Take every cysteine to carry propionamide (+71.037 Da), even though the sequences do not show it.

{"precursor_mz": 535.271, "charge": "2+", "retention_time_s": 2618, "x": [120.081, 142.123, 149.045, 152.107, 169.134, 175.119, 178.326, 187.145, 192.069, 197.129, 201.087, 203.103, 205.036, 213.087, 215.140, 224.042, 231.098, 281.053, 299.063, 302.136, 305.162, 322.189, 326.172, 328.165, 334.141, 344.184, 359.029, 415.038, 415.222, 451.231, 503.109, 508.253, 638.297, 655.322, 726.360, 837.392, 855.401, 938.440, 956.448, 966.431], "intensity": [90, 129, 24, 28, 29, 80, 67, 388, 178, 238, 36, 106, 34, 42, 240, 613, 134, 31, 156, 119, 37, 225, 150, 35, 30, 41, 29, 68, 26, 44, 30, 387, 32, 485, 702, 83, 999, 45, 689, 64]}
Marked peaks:
mz,ion
855.401,y7
726.360,y6
956.448,y8
655.322,y5
187.145,a2
508.253,y4
215.140,b2
197.129,b2-H2O
322.189,y2
326.172,b3-H2O
231.098,int. TE
302.136,int. TEA
203.103,int. TE-CO
120.081,F immonium
837.392,y7-H2O
175.119,y1
938.440,y8-H2O
451.231,y3
213.087,int. TE-H2O
344.184,b3
305.162,y2-NH3
201.087,int. EA
328.165,y5++
638.297,y5-NH3
334.141,int. FGE
415.222,b4
Suggested sequence: ITEAFGEFR
Estimated confidence: 0.99
Close rivals: -
Modifications: none
Formula: C49H72N12O15
Theoretical neutral mass: 1068.5240 Da
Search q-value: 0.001
Neutral mass: 1068.527 Da
Termini: one end was not made by the enzyme

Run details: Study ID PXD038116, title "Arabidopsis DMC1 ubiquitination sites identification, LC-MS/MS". The sample: organism: Arabidopsis thaliana; material: recombinant DMC1 protein purified from Escherichia coli; treatment: in vitro ubiquitination assay. Cleaved with trypsin. Which instrument? Orbitrap Fusion Lumos.